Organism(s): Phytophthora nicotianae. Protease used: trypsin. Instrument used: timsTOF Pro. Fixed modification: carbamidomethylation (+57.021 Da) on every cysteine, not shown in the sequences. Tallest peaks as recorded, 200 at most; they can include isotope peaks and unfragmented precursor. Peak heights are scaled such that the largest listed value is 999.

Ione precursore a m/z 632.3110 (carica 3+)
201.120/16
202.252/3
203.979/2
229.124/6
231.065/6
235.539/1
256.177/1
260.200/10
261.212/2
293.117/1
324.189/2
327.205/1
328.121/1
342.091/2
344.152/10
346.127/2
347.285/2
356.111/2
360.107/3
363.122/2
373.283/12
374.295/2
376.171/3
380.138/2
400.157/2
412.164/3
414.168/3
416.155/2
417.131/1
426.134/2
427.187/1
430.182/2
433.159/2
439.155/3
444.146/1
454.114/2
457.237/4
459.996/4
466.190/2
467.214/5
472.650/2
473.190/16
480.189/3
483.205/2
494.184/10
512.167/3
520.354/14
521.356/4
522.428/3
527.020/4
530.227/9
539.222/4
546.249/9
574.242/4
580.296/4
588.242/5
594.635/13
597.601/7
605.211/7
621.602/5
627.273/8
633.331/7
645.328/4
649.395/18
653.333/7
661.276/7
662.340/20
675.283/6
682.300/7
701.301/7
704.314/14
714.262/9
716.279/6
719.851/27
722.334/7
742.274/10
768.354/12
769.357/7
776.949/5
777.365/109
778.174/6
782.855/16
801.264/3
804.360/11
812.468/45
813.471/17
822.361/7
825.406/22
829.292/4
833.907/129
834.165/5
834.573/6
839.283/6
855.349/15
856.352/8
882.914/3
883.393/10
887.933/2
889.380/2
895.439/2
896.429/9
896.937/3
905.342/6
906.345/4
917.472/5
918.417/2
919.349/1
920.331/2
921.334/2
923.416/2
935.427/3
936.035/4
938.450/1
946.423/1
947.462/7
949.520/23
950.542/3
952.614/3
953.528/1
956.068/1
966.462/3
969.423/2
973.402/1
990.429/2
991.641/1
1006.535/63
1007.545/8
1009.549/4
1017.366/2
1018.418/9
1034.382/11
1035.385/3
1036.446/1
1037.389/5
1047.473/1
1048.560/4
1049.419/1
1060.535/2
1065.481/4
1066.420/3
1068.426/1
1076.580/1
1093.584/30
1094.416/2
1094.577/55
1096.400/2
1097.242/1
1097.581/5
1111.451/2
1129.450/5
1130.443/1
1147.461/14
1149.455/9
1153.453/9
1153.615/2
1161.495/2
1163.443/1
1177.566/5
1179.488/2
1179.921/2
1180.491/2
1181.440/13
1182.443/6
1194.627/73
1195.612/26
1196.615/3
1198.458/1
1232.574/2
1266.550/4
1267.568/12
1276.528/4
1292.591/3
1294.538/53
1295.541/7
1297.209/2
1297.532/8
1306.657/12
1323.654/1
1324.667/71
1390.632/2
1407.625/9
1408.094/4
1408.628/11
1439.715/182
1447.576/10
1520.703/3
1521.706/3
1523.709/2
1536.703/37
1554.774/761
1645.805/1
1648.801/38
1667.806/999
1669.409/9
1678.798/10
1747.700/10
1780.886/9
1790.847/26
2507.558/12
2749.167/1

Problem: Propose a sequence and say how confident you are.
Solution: DLLDDETSGHYEFLLK
Chance of being right: 99%

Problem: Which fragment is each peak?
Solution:
| m/z | ion |
|---|---|
| 833.907 | y14++ |
| 777.365 | y13++ |
| 1194.627 | y10 |
| 1006.535 | y8 |
| 812.468 | y6 |
| 1648.801 | y14-H2O |
| 1536.703 | y13-NH3 |
| 1093.584 | y9 |
| 719.851 | y12++ |
| 949.520 | y7 |
| 825.406 | y14-NH3++ |
| 662.340 | y11++ |
| 649.395 | y5 |
| 813.471 | y6 13C |
| 473.190 | internal LDDE |
| 520.354 | y4 |
| 768.354 | y13-H2O++ |
| 1306.657 | y11-NH3 |
| 373.283 | y3 |
| 260.200 | y2 |
| 1007.545 | y8 13C |
| 653.333 | y11-H2O++ |
| 701.301 | b6 |
| 229.124 | b2 |
| 521.356 | y4 13C |
| 457.237 | b4 |
| 360.107 | internal DDE |
| 433.159 | internal DETS |
| 324.189 | b3-H2O |
| 346.127 | internal DET |
| 889.380 | b8 |
| 1323.654 | y11 |